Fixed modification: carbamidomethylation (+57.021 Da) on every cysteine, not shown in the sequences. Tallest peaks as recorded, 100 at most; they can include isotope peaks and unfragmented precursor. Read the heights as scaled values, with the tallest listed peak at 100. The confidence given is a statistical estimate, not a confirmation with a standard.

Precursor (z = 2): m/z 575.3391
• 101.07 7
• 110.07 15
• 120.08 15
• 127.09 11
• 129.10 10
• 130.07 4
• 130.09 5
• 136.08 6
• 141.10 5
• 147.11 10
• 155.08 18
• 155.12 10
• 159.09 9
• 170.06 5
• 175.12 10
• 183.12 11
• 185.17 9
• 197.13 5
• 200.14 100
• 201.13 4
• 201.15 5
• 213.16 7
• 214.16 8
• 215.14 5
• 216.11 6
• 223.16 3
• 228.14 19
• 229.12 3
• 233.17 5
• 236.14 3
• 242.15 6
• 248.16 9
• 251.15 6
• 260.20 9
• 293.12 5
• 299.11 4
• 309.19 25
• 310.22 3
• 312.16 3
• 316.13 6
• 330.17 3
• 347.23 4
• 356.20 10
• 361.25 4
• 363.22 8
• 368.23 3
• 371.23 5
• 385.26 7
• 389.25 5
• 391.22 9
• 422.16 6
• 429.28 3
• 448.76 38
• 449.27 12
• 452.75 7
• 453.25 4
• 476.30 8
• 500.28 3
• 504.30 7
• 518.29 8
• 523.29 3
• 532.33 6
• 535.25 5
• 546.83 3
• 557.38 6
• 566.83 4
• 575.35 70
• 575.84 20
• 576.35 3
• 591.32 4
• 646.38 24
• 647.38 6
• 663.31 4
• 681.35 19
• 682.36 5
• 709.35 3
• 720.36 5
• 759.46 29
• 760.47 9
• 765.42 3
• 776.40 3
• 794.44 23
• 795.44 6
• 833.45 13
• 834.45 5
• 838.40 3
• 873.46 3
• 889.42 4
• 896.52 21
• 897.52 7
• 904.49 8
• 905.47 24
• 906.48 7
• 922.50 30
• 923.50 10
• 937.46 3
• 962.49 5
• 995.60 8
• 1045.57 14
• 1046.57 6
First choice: GPVHLNFPLR
How sure: 99%
Runners-up: none in contention
Modifications: none
Formula: C54H84N16O12
Precursor mass error: +15.8 ppm
Matched intensity: 28%
Backbone bonds with an ion: 8 of 9
Order taken from the database: P8-L9
Fragment annotation: y1 (175.12), y3 (385.26), y4 (532.33), y5 (646.38), y6 (759.46), y7 (896.52), y7^2 (448.76), y8 (995.60), y9^2 (546.83), b2 (155.08), b4 (391.22), b5 (504.30), b7 (765.42), y3-NH3 (368.23), b3-H2O (236.14), a2 (127.09), a4 (363.22), parent-NH3^2 (566.83), Imm-H (110.07), Imm-F (120.08), y7^2+i (449.27), y5+i (647.38), y6+i (760.47), y7+i (897.52)
Likely also present: NIQLYEEIK, charge 2, m/z 575.32; its peaks: y1 (147.11), b2 (228.14), y2 (260.20), b3 (356.20), y3 (389.25), y4 (518.29), y5 (681.35), y6 (794.44), y7 (922.50)

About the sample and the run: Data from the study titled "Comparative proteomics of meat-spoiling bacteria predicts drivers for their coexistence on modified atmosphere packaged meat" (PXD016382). Recorded for this sample: material: bacterial cells; medium: meat simulation medium; time: exponential growth phase. The protein sample was treated with trypsin for digestion. Run on Q Exactive HF-X, fragmented with HCD.